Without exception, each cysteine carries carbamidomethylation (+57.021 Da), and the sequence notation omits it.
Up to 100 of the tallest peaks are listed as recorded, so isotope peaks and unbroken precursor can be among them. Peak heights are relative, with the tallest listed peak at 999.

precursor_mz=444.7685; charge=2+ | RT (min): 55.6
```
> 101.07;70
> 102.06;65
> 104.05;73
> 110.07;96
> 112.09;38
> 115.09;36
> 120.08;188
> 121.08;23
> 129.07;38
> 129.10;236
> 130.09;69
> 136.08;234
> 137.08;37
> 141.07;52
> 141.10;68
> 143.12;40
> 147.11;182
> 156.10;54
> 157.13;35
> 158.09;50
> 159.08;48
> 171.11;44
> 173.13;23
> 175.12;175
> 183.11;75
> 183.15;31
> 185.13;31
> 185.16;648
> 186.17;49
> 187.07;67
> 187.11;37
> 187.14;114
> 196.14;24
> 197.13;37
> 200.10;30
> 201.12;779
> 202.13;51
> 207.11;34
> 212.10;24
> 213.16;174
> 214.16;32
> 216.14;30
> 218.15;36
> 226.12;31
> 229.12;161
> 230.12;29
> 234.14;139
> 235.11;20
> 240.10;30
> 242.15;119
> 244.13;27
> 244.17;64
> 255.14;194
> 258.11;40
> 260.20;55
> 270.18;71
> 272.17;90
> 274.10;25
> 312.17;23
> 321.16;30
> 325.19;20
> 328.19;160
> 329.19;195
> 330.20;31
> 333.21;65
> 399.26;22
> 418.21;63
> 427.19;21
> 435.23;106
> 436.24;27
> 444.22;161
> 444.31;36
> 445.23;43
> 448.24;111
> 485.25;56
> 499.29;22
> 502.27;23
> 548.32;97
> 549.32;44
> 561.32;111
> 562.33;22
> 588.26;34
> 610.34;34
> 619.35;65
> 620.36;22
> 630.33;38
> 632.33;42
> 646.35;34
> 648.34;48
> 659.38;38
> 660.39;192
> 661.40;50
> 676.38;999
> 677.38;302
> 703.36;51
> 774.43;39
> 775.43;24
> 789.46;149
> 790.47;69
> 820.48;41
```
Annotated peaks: 175.12 [y1 +R] | 272.17 [y2 +P] | 435.23 [y3 +Y] | 548.32 [y4 +I] | 619.35 [y5 +A] | 676.38 [y6 +G] | 789.46 [y7 +L] | 213.16 [b2 +VL] | 270.18 [b3 +G] | 158.09 [y1-17] | 255.14 [y2-17] | 418.21 [y3-17] | 185.16 [a2] | 242.15 [int(LGA)] | 112.09 [immonium R-17] | 136.08 [immonium Y] | 137.08 [immonium Y iso1] | 186.17 [a2 iso1] | 436.24 [y3 iso1] | 549.32 [y4 iso1] | 620.36 [y5 iso1] | 677.38 [y6 iso1] | 790.47 [y7 iso1]
Suggested sequence: VLGAIYPR, 99%
Modified residues: none | Elemental formula: C42H69N11O10 | Precursor error: -0.5 ppm | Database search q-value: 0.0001 | Protein match: Anhydro-N-acetylmuramic acid kinase (anmK, Q1LRC5) | Species: Cupriavidus metallidurans
Probable co-eluting peptide: DIVIDVSK (2+), giving 147.11 [y1] | 229.12 [b2] | 234.14 [y2] | 328.19 [b3] | 333.21 [y3] | 448.24 [y4] | 561.32 [y5] | 660.39 [y6]

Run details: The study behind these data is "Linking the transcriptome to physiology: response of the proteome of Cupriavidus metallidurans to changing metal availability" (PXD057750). Source species: Cupriavidus metallidurans CH34. Recorded for this sample: medium: Tris-buffered mineral salt medium with sodium gluconate. Protease used: trypsin. The measurements used Orbitrap Exploris 480 as the mass spectrometer and HCD for fragmentation.